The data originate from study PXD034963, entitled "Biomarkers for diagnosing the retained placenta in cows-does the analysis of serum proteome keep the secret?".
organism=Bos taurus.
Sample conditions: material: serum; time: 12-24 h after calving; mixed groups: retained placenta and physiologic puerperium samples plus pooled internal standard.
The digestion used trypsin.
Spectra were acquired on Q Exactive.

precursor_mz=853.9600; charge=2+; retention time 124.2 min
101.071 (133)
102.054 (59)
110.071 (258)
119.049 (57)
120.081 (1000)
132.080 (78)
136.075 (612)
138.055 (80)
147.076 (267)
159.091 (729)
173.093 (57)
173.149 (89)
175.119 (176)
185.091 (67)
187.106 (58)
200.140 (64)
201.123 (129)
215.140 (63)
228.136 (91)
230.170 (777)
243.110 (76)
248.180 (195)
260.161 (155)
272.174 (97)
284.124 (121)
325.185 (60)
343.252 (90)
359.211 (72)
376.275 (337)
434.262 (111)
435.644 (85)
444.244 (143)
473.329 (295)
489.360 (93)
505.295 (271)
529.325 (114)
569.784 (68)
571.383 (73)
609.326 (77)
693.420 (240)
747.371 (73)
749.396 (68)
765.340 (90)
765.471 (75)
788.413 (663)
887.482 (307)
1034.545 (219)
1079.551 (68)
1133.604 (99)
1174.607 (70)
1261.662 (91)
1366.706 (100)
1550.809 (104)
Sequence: (tmt)-GFAPADVFVQWLQ
Posterior probability: 98%
Modified residues: a TMT 6/10/11-plex tag on the N-terminus
Monoisotopic mass: 1705.9031 Da
Backbone bonds with an ion: 9 of 12
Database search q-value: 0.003
Precursor neutral mass: 1705.905 Da
Fragment assignments: imm. F = 120.08, tag ion = 230.17, imm. W = 159.09, b6 = 788.41, b7 = 887.48, b3 = 505.30, y1 = 147.08, b8 = 1034.55, y2 = 260.16, imm. Q = 101.07, int PAD = 284.12, b2 = 434.26, b9 = 1133.60, b10 = 1261.66, int VQ = 228.14, int VQ-28 = 200.14